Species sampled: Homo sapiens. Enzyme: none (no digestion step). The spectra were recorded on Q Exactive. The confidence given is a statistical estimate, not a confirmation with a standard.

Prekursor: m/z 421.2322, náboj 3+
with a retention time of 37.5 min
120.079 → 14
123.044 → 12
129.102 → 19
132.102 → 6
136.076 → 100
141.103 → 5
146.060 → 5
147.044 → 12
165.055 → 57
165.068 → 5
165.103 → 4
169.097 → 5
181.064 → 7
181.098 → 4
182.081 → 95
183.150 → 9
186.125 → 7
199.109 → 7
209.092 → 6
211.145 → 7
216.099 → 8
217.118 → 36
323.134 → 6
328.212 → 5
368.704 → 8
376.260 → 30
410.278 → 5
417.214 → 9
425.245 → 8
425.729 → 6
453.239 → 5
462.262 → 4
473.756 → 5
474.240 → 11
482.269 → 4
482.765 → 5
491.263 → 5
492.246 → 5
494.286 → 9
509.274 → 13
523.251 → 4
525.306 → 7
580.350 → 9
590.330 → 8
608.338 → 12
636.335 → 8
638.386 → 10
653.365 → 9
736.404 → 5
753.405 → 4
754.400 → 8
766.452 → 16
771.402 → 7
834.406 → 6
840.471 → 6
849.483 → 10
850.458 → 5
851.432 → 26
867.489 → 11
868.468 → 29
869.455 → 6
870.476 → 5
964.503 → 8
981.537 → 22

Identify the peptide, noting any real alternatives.
1) LPAKDIQTNVY | 99%

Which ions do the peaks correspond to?
ion	m/z
Imm-Y	136.076
y1+	182.081
b9+	981.537
b7+	766.452
b8+	867.489
b6+	638.386
b8-H2O+	849.483
a2+	183.150
int(PAKDIQ)	653.365
b9-NH3+	964.503
b8-H2O++	425.245
int(TN)	216.099
b2+	211.145
b5+	525.306
b8-NH3++	425.729
y7-H2O+	834.406
b9-NH3++	482.765
int(PA)	169.097
b4+	410.278
b8-NH3+	850.458
int(PA-CO)	141.103
b9++	491.263
b9-H2O++	482.269

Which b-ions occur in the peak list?
b2, b4, b5, b6, b7, b8 and b9.

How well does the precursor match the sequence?
Referenced to the computed m/z of 421.2311, the error is +2.7 ppm.